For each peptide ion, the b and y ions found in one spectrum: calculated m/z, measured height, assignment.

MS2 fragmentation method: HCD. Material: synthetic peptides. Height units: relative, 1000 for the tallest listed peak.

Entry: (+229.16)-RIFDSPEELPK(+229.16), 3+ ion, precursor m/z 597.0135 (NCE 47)
pic 473.328 / 1000 y2+
pic 381.229 / 760 b4++
pic 376.276 / 600 y1+
pic 761.451 / 260 b4+
pic 537.793 / 150 b7++
pic 386.271 / 140 b1+
pic 193.639 / 120 b1++
pic 237.168 / 120 y2++
pic 424.745 / 120 b5++
pic 323.716 / 50 b3++
pic 586.413 / 50 y3+
pic 602.314 / 50 b8++
pic 1074.578 / 50 b7+
pic 646.424 / 40 b3+
pic 848.483 / 40 b5+
pic 250.181 / 30 b2++
pic 499.355 / 20 b2+
pic 514.795 / 20 y7++
pic 715.455 / 20 y4+
pic 1203.621 / 20 b8+

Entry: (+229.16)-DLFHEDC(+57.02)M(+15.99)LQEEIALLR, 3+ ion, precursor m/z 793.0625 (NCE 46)
pic 605.350 / 1000 b3+
pic 458.281 / 716 b2+
pic 345.197 / 621 b1+
pic 493.743 / 484 b6++
pic 175.119 / 358 y1+
pic 371.708 / 242 b4++
pic 436.229 / 158 b5++
pic 585.408 / 105 y5+
pic 742.409 / 105 b4+
pic 472.324 / 95 y4+
pic 843.493 / 95 y7+
pic 573.758 / 84 b7++
pic 288.203 / 63 y2+
pic 401.287 / 53 y3+
pic 971.552 / 53 y8+
pic 1084.636 / 53 y9+
pic 647.276 / 32 b8++
pic 871.451 / 32 b5+
pic 986.478 / 32 b6+

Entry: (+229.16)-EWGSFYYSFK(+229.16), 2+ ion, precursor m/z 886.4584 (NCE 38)
pic 359.213 / 1000 b1+
pic 376.276 / 740 y1+
pic 610.376 / 490 y3+
pic 836.414 / 380 b5+
pic 689.346 / 370 b4+
pic 773.440 / 360 y4+
pic 999.477 / 350 b6+
pic 523.344 / 330 y2+
pic 602.314 / 240 b3+
pic 936.503 / 240 y5+
pic 1162.541 / 210 b7+
pic 545.292 / 160 b2+
pic 1227.625 / 160 y8+
pic 1413.704 / 110 y9+
pic 1083.571 / 100 y6+
pic 1170.603 / 80 y7+

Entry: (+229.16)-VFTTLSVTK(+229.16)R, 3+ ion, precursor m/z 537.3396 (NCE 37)
pic 175.119 / 1000 y1+
pic 641.390 / 880 y9++
pic 678.402 / 580 b4+
pic 718.450 / 350 b9++
pic 329.239 / 300 b1+
pic 878.518 / 270 b6+
pic 577.355 / 230 b3+
pic 819.525 / 220 y5+
pic 567.856 / 200 y8++
pic 791.486 / 200 b5+
pic 1134.704 / 170 y8+
pic 932.609 / 160 y6+
pic 476.307 / 150 b2+
pic 517.332 / 130 y7++
pic 1033.657 / 110 y7+
pic 977.587 / 100 b7+
pic 1281.773 / 100 y9+
pic 732.493 / 60 y4+
pic 466.808 / 50 y6++

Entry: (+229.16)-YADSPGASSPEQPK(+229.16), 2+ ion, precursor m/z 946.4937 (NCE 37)
pic 473.328 / 1000 y2+
pic 579.298 / 970 b3+
pic 827.482 / 320 y5+
pic 666.330 / 300 b4+
pic 393.234 / 250 b1+
pic 464.271 / 150 b2+
pic 1065.505 / 130 b9+
pic 376.276 / 120 y1+
pic 601.387 / 120 y3+
pic 891.441 / 120 b7+
pic 1226.658 / 120 y10+
pic 978.473 / 110 b8+
pic 1313.690 / 100 y11+
pic 820.404 / 90 b6+
pic 914.514 / 90 y6+
pic 1419.659 / 80 b12+
pic 1001.547 / 70 y7+
pic 1291.600 / 70 b11+
pic 1072.584 / 30 y8+
pic 1129.605 / 30 y9+
pic 613.833 / 20 y10++
pic 763.382 / 20 b5+
pic 1428.717 / 20 y12+
pic 1499.754 / 20 y13+

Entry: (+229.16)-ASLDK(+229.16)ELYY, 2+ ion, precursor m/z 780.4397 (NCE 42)
pic 616.350 / 1000 b4+
pic 551.829 / 680 b6++
pic 388.239 / 370 b2+
pic 301.207 / 330 b1+
pic 944.529 / 330 y5+
pic 487.308 / 270 b5++
pic 501.323 / 160 b3+
pic 608.371 / 120 b7++
pic 1259.672 / 60 y8+
pic 689.903 / 40 b8++
pic 1102.651 / 30 b6+
pic 1172.640 / 30 y7+
pic 345.145 / 20 y2+

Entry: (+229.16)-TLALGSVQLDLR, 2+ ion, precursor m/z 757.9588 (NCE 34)
pic 288.203 / 1000 y2+
pic 1227.715 / 330 b10+
pic 515.339 / 200 b3+
pic 331.218 / 150 b1+
pic 628.423 / 140 b4+
pic 444.302 / 130 b2+
pic 887.495 / 130 y8+
pic 175.119 / 110 y1+
pic 1000.579 / 110 y9+
pic 772.477 / 100 b6+
pic 1071.616 / 90 y10+
pic 1184.700 / 80 y11+
pic 871.545 / 70 b7+
pic 685.445 / 60 b5+
pic 999.604 / 60 b8+
pic 830.473 / 30 y7+
pic 1112.688 / 30 b9+
pic 403.230 / 20 y3+
pic 743.441 / 20 y6+
pic 1340.799 / 20 b11+
pic 644.373 / 10 y5+

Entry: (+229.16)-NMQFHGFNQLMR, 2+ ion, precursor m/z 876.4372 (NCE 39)
pic 603.312 / 1000 b3+
pic 344.213 / 700 b1+
pic 175.119 / 560 y1+
pic 865.435 / 490 y7+
pic 475.254 / 470 b2+
pic 750.381 / 400 b4+
pic 1002.494 / 380 y8+
pic 667.319 / 300 b9++
pic 1149.562 / 290 y9+
pic 887.440 / 250 b5+
pic 472.734 / 240 b6++
pic 1277.621 / 150 y10+
pic 1408.661 / 150 y11+
pic 944.461 / 140 b6+
pic 546.268 / 100 b7++
pic 419.243 / 90 y3+
pic 547.302 / 90 y4+
pic 661.345 / 90 y5+
pic 306.159 / 80 y2+
pic 501.751 / 60 y8++

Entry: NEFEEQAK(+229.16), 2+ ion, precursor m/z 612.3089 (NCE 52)
pic 376.276 / 1000 y1+
pic 447.313 / 790 y2+
pic 244.093 / 600 b2+
pic 391.161 / 220 b3+
pic 575.371 / 190 y3+
pic 704.414 / 90 y4+

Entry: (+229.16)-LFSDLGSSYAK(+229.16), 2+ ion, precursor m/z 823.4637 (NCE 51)
pic 343.254 / 1000 b1+
pic 692.382 / 780 b4+
pic 376.276 / 330 y1+
pic 490.323 / 300 b2+
pic 447.313 / 200 y2+
pic 577.355 / 140 b3+
pic 862.487 / 90 b6+
pic 805.466 / 70 b5+
pic 610.376 / 60 y3+
pic 697.408 / 40 y4+
pic 841.462 / 30 y6+
pic 949.519 / 30 b7+
pic 784.440 / 10 y5+

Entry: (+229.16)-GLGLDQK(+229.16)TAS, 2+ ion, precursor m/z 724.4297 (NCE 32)
pic 685.408 / 1000 b5+
pic 671.908 / 850 b9++
pic 763.451 / 760 y5+
pic 636.390 / 480 b8++
pic 585.866 / 410 b7++
pic 400.276 / 260 b2+
pic 1048.584 / 170 y8+
pic 287.192 / 150 b1+
pic 570.381 / 130 b4+
pic 878.478 / 120 y6+
pic 457.297 / 100 b3+
pic 635.393 / 100 y4+
pic 813.467 / 60 b6+
pic 1161.668 / 60 y9+
pic 991.562 / 30 y7+

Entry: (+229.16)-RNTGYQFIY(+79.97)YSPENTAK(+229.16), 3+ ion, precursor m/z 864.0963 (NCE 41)
pic 475.256 / 1000 b6++
pic 548.790 / 750 b7++
pic 376.276 / 630 y1+
pic 447.313 / 480 y2+
pic 605.333 / 380 b8++
pic 888.499 / 340 y6+
pic 662.403 / 330 y4+
pic 548.361 / 260 y3+
pic 949.505 / 200 b6+
pic 791.446 / 160 y5+
pic 1096.574 / 160 b7+
pic 726.847 / 150 b9++
pic 821.447 / 130 b5+
pic 975.531 / 110 y7+
pic 411.227 / 90 b5++
pic 386.271 / 80 b1+
pic 658.383 / 50 b4+
pic 1209.658 / 50 b8+
pic 444.753 / 40 y6++
pic 329.695 / 30 b4++
pic 601.362 / 30 b3+
pic 1138.594 / 30 y8+
pic 500.314 / 20 b2+

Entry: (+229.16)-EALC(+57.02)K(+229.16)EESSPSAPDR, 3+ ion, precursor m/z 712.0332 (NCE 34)
pic 175.119 / 1000 y1+
pic 659.857 / 320 b7++
pic 980.490 / 280 b14++
pic 359.213 / 250 b1+
pic 746.890 / 240 b9++
pic 595.336 / 200 b6++
pic 703.365 / 200 b4+
pic 838.932 / 170 b11++
pic 874.451 / 160 b12++
pic 642.321 / 150 y6+
pic 430.250 / 140 b2+
pic 387.199 / 130 y3+
pic 816.385 / 130 y8+
pic 888.443 / 130 y14++
pic 543.334 / 100 b3+
pic 530.815 / 90 b5++
pic 796.383 / 80 y12++
pic 729.353 / 70 y7+
pic 945.427 / 70 y9+
pic 716.367 / 60 y11++
pic 852.925 / 60 y13++
pic 458.236 / 50 y4+
pic 1074.470 / 30 y10+
pic 545.268 / 20 y5+
pic 290.146 / 10 y2+
pic 321.664 / 10 y6++